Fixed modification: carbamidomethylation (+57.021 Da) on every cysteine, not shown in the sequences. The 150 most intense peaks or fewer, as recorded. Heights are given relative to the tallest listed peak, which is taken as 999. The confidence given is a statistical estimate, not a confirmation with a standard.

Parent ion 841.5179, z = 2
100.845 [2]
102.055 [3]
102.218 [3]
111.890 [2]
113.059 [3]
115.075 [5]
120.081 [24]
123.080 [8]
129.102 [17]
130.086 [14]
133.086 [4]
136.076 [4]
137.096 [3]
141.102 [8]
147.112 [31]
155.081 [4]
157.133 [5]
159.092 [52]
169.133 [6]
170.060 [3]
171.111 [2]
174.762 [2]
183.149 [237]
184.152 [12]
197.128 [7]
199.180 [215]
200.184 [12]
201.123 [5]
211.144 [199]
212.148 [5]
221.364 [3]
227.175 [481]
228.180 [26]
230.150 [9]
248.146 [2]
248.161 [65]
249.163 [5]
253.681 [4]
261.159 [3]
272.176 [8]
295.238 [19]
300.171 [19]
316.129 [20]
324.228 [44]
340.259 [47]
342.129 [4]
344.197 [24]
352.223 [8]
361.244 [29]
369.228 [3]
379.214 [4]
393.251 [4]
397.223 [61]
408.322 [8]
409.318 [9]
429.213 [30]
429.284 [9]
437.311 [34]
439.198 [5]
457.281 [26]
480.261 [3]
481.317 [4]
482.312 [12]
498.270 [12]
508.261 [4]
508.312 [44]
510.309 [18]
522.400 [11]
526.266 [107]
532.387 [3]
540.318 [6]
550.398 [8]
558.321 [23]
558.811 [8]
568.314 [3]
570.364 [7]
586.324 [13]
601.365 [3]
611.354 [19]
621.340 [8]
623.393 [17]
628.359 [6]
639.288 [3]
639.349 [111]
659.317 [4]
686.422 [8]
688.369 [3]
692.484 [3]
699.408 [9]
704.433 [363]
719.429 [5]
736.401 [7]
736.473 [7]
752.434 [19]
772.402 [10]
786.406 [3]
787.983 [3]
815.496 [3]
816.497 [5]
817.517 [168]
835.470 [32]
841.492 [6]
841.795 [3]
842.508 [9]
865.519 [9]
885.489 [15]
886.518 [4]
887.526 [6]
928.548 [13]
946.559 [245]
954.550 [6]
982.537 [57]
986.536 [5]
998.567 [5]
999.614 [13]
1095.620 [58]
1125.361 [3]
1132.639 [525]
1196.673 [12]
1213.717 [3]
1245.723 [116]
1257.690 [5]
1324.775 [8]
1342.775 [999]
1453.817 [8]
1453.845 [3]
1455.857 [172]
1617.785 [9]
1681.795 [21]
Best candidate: LLLPLWELPVFITK 0.99
Mods: none
Molecular formula: C86H136N16O18
Error: -0.4 ppm
Matched intensity: 88%
Cleavages seen: 11 of 13
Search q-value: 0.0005
Neutral mass: 1681.021 Da
Order not fixed by the main ion series: P9-V10
Ion assignments: 1342.775: y11, 1132.639: y9, 227.175: b2, 704.433: y6, 946.559: y8, 183.149: internal LP-28, 199.180: a2, 211.144: internal LP, 1455.857: y12, 817.517: y7, 1245.723: y10, 639.349: internal PLWEL, 526.266: internal PLWE, 248.161: y2, 397.223: internal PLW, 159.092: immonium W, 340.259: b3, 324.228: internal LLP, 508.312: y4, 437.311: b4, 147.112: y1, 429.213: internal LWE, 361.244: y3, 228.180: b2 iso1, 457.281: internal LPVF, 120.081: immonium F, 344.197: internal PVF, 316.129: internal WE, 300.171: internal LW, 510.309: internal LPLW, 129.102: y1-18, 130.086: y1-17, 928.548: y8-18, 200.184: a2 iso1, 184.152: internal LP-28 iso1, 522.400: a5, 865.519: b7, 230.150: y2-18, 409.318: a4, 550.398: b5, 1324.775: y11-18, 272.176: internal LW-28, 686.422: y6-18, 736.401: internal PLWELP, 197.128: internal PV, 736.473: b6, 169.133: internal PV-28, 719.429: y12-18^2+, 249.163: y2 iso1, 212.148: internal LP iso1, 102.055: immonium E, 532.387: b5-18, 261.159: internal FI

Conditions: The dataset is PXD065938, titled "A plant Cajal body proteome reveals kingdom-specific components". This sample is of Nicotiana benthamiana origin. Experimental condition: material: leaf nuclear fractions and isolated Cajal bodies; extract: fluorescence-activated sorted nuclei and particles, crosslink reversed; method: label-free, Orbitrap Exploris 480, top20 HCD; pooled peak list. The digest was prepared with trypsin. Multiply charged fragments may be listed at their singly charged m/z, since the data were charge-deconvoluted.